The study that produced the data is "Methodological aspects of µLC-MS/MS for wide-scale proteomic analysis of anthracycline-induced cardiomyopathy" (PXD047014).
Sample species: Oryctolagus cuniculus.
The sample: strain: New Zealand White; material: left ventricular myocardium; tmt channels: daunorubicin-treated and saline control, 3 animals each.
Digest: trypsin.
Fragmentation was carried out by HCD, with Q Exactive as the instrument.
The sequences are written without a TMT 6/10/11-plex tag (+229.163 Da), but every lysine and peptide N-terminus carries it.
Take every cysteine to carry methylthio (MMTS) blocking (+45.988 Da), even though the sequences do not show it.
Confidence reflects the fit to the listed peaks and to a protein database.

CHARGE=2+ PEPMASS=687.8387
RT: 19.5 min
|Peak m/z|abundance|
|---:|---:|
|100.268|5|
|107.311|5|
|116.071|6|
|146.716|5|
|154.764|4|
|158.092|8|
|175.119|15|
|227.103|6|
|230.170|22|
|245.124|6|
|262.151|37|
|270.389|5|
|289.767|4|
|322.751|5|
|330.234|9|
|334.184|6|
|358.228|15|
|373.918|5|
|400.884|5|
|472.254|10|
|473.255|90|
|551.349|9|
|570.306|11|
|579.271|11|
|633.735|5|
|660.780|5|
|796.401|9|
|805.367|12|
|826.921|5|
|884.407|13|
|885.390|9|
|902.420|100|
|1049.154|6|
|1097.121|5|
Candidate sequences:
  QDPPETSESR (prob. 99%)
Explained peaks: y1-NH3 158.092; y1 175.119; int. PE 227.103; cleaved tag 230.170; y2-NH3 245.124; y2 262.151; a1 330.234; b1 358.228; b2 473.255; b3 570.306; y5 579.271; b5 796.401; y7 805.367; y8-H2O 884.407; y8-NH3 885.390; y8 902.420